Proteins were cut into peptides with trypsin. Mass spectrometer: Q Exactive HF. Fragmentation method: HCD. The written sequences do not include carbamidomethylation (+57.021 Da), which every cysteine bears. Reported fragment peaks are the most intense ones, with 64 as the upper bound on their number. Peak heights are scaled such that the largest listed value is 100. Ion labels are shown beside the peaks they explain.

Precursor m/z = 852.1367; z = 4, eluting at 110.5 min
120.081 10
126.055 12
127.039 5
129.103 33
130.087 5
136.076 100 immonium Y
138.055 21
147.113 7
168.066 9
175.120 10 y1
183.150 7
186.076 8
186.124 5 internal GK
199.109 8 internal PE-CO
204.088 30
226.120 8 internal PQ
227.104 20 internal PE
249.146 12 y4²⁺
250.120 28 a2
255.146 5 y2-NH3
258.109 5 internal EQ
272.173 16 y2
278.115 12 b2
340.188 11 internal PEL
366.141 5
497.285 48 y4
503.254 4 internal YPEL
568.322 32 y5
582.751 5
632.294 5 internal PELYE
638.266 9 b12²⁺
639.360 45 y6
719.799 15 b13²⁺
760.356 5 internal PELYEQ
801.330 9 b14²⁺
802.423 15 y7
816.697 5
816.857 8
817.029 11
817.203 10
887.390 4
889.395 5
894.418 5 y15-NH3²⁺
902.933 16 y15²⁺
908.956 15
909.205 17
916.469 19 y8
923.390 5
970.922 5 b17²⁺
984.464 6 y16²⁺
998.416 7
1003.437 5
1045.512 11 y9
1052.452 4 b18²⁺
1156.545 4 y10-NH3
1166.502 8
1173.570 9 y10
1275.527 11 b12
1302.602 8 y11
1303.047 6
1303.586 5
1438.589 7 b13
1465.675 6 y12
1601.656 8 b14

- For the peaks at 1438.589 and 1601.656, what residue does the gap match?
  A gap of 163.067 fits tyrosine (Y), residue mass 163.063.

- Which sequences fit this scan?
  NYGGKPNEDDGQYYPELYEQENYAAPQPR, probability 0.99

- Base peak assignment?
  m/z 136.076 is due to immonium Y, that is, the immonium ion of tyrosine.